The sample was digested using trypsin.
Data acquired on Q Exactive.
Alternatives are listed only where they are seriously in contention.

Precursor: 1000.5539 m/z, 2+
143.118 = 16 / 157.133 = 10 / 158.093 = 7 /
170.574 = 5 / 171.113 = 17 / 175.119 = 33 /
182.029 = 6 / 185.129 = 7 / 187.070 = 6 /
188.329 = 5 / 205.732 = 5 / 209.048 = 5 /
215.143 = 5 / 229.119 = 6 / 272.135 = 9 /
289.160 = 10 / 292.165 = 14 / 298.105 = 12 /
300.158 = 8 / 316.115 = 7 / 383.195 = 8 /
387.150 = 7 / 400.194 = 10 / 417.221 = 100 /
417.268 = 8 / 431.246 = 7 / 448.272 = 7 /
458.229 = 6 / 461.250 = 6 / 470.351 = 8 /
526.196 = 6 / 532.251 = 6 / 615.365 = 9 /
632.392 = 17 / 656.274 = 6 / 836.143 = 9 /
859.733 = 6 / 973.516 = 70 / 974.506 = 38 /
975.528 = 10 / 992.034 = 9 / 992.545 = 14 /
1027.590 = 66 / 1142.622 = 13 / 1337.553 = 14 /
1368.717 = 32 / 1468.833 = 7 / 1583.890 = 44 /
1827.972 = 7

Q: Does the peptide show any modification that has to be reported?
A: None to report.

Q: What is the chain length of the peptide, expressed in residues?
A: The peptide has 17 residues.

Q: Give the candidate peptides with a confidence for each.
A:
#1 AIYKRPEDGIVLIDQNR (confidence 99%)

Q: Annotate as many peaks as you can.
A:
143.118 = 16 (int GI-CO) / 157.133 = 10 (a2) / 158.093 = 7 (y1-NH3) /
170.574 = 5 (none) / 171.113 = 17 (int GI) / 175.119 = 33 (y1) /
182.029 = 6 (none) / 185.129 = 7 (b2) / 187.070 = 6 (none) /
188.329 = 5 (none) / 205.732 = 5 (none) / 209.048 = 5 (none) /
215.143 = 5 (none) / 229.119 = 6 (int ID) / 272.135 = 9 (y2-NH3) /
289.160 = 10 (y2) / 292.165 = 14 (int YK) / 298.105 = 12 (none) /
300.158 = 8 (none) / 316.115 = 7 (none) / 383.195 = 8 (none) /
387.150 = 7 (none) / 400.194 = 10 (y3-NH3) / 417.221 = 100 (y3) /
417.268 = 8 (none) / 431.246 = 7 (none) / 448.272 = 7 (none) /
458.229 = 6 (none) / 461.250 = 6 (none) / 470.351 = 8 (none) /
526.196 = 6 (none) / 532.251 = 6 (y4) / 615.365 = 9 (b5-NH3) /
632.392 = 17 (b5) / 656.274 = 6 (none) / 836.143 = 9 (none) /
859.733 = 6 (none) / 973.516 = 70 (b8) / 974.506 = 38 (none) /
975.528 = 10 (none) / 992.034 = 9 (p-NH3++) / 992.545 = 14 (none) /
1027.590 = 66 (y9) / 1142.622 = 13 (y10) / 1337.553 = 14 (none) /
1368.717 = 32 (y12) / 1468.833 = 7 (b13) / 1583.890 = 44 (b14) /
1827.972 = 7 (none)

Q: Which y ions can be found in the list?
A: y1, y2, y3, y4, y9, y10 and y12.

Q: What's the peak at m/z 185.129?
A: m/z 185.129 represents b2, namely the first 2 residues (AI), charge 1+.